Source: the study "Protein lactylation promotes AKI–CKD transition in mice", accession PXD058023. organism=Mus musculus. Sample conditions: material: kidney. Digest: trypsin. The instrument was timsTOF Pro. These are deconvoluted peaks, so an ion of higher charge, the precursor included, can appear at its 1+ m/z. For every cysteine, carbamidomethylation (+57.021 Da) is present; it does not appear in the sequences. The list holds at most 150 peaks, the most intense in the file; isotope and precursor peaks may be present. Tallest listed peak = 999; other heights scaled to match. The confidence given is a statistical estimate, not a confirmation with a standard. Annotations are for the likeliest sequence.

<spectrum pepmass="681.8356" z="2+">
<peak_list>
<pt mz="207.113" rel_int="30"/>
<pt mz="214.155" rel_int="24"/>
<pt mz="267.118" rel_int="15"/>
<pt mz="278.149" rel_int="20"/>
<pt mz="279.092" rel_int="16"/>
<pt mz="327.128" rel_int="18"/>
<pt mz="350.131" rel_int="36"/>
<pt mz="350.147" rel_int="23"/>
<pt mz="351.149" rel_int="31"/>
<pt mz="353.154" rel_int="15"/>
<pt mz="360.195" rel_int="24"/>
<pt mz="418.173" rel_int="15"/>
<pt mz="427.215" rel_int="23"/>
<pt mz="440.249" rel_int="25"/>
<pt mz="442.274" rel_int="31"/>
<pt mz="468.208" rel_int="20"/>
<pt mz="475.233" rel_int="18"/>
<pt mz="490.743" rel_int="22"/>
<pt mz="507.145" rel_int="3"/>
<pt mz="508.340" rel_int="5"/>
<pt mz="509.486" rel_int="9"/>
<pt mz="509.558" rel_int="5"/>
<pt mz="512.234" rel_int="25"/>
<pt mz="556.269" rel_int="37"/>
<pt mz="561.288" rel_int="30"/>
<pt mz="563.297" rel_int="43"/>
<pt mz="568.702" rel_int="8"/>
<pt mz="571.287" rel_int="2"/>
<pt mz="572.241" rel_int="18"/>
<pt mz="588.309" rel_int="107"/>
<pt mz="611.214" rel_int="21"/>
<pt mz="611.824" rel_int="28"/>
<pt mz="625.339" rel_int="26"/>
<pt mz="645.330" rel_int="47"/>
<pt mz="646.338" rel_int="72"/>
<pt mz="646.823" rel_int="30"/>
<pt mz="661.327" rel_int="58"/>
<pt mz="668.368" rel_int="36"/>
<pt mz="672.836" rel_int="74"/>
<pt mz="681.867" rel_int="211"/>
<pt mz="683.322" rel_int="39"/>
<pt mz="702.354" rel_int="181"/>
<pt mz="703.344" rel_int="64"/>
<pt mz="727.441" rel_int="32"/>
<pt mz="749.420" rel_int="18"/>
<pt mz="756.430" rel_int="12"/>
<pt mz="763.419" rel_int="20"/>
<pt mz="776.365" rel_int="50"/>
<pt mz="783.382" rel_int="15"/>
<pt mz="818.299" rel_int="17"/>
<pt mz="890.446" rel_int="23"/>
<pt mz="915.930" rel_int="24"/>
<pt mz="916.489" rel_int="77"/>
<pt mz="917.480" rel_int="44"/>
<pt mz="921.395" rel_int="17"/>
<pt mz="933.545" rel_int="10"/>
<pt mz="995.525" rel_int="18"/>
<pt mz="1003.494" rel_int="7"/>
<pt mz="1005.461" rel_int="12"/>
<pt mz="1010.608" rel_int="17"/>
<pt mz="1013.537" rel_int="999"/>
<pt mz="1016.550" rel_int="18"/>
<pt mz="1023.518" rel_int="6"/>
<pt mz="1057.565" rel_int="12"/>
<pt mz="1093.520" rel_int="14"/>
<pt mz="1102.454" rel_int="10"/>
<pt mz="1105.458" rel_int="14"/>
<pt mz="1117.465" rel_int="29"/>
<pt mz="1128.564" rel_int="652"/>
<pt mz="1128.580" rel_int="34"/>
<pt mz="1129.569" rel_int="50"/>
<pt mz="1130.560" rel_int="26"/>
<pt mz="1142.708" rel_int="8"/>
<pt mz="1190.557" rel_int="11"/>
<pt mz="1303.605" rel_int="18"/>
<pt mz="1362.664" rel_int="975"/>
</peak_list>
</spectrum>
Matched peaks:
- y9, 1013.537
- precursor, 1362.664
- y10, 1128.564
- y7, 702.354
- y5, 588.309
- y8, 916.489
- precursor-H2O^2, 672.836
- b5, 661.327
- y10+i, 1129.569
- y6, 645.330
- y10-NH3^2, 556.269
- b3, 350.131
- a2, 207.113
- y3, 360.195
- internal DPK[hydroxyisobutyryl], 427.215
- y4, 475.233
- y9-H2O, 995.525
- y5-NH3, 571.287
ID: AYDPK[hydroxyisobutyryl]GGLDNAR
Probability: 0.90
Molecular formula: C58H91N17O21 | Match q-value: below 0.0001 | Source protein: Glutamine synthetase (Glul, P15105) | Organism: Mus musculus